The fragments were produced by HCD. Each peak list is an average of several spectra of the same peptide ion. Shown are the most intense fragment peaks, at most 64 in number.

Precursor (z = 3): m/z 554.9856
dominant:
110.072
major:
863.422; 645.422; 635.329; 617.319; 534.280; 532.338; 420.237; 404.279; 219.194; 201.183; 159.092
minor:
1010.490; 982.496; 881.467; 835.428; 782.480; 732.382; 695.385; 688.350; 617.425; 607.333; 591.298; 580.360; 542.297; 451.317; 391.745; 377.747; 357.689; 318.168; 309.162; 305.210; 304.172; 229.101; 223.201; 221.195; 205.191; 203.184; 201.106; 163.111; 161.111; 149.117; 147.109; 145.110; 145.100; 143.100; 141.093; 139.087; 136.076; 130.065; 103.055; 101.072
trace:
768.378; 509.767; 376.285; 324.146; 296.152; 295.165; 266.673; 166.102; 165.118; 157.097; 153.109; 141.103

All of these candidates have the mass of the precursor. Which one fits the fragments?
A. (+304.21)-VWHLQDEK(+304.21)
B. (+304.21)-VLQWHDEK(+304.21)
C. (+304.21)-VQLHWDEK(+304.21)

Answer C: (+304.21)-VQLHWDEK(+304.21). The b and y ions that match come to 5 for A, 7 for B and 11 for C.

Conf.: near certain, 99%
Labelled peaks:
451.317,y1 +K(+304.21)
580.360,y2 +E
695.385,y3 +D
881.467,y4 +W
509.767,y5(2+) +H
404.279,b1 +(+304.21)-V
532.338,b2 +Q
645.422,b3 +L
782.480,b4 +H
391.745,b4(2+)
542.297,b6(2+) +WD
376.285,a1
617.425,a3
296.152,internal HW-28
324.146,internal HW
101.072,immonium Q
110.072,immonium H
159.092,immonium W
305.210,whole tag